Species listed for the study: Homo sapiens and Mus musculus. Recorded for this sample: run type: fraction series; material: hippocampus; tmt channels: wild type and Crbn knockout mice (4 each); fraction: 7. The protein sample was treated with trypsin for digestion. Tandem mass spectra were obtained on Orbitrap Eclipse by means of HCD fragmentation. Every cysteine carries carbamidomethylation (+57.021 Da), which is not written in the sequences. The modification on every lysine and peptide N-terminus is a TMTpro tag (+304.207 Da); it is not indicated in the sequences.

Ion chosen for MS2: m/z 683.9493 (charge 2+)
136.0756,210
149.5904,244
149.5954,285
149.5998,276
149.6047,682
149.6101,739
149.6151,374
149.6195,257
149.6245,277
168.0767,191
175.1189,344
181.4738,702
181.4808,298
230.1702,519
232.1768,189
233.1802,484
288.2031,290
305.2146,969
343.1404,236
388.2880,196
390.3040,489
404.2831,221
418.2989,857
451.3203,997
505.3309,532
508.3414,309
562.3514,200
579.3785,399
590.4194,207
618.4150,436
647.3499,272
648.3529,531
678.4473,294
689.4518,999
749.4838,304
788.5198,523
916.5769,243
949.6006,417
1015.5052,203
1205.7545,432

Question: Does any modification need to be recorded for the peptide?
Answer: No, none.

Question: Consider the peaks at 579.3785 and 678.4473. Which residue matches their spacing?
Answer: With a residue mass of 99.0684, valine (V) matches the gap of 99.0688.

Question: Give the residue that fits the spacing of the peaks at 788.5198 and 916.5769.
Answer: The gap is 128.0571, which matches glutamine (Q), residue mass 128.0586.

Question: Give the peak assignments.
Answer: 305.2146 whole tag; 390.3040 a1; 418.2989 b1; 451.3203 y1; 505.3309 b2; 562.3514 y2-NH3; 579.3785 y2; 590.4194 a3; 618.4150 b3; 678.4473 y3; 689.4518 b4; 749.4838 y4; 788.5198 b5; 916.5769 b6; 949.6006 y6

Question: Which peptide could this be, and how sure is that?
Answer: ISLAVQK
How sure: 0.90
Also possible: LSLAVQK [0.05]
I/L variants: identical fragment masses.